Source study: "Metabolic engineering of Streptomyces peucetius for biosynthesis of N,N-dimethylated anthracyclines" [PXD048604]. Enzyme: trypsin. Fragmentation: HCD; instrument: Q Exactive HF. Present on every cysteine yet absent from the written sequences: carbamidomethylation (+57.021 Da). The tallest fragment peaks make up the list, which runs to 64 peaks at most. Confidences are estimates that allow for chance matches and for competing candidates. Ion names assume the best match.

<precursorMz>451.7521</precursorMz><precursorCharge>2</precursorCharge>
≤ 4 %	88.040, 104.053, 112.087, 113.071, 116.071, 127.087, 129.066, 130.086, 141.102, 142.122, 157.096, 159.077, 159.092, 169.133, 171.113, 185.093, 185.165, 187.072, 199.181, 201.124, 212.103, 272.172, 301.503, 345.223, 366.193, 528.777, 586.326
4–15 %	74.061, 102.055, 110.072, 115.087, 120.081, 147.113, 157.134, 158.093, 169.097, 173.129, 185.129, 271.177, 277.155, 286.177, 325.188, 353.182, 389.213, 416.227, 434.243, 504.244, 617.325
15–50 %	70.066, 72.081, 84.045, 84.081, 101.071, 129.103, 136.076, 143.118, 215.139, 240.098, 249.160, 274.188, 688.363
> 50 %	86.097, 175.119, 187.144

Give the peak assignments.
175.119 [y1 +R], 274.188 [y2 +V], 389.213 [y3 +D], 504.244 [y4 +D], 617.325 [y5 +L], 688.363 [y6 +A], 215.139 [b2 +TL], 286.177 [b3 +A], 158.093 [y1-NH3], 74.061 [a1], 187.144 [a2], 157.134 [LA-CO internal], 185.129 [LA internal], 72.081 [imm(V)], 86.097 [imm(L/I)], 88.040 [imm(D)], 112.087 [imm(R-NH3)]

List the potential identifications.
TLALDDVR
Probability: 0.99

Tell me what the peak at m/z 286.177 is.
It is b3 at m/z 286.177: the first 3 residues (TLA), charge 1+.